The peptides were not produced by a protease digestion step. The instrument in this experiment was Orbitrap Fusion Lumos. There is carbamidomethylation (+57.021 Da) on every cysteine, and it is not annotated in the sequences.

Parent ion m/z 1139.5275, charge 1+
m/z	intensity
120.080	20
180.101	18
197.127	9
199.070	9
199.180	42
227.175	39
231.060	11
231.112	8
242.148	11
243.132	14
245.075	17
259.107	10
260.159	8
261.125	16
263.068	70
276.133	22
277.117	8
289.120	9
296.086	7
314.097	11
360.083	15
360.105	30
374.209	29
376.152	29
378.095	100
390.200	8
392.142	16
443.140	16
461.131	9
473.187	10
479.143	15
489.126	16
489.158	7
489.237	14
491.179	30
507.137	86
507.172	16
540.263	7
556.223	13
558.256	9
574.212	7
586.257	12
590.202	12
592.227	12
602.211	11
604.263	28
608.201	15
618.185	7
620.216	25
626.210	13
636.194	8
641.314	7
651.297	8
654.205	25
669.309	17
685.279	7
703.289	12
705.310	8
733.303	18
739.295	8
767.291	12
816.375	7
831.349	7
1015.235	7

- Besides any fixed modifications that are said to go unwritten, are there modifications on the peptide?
  Yes (oxidation on M3).

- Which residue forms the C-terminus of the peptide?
  Residue: leucine or isoleucine (L/I).

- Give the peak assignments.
  260.159 [y2 +QL]; 651.297 [y5 +DEF]; 227.175 [b2 +II]; 374.209 [b3 +M[Oxidation]]; 489.237 [b4 +D]; 604.263 [b5 +D]; 733.303 [b6 +E]; 242.148 [y2-H2O]; 540.263 [b5-CH4SO]; 586.257 [b5-H2O]; 669.309 [b6-CH4SO]; 816.375 [b7-CH4SO]; 199.180 [a2]; 705.310 [a6]; 120.080 [imm. F]

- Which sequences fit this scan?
  IIM[Oxidation]DDEFQL, probability 99%

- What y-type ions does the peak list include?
  y2 and y5.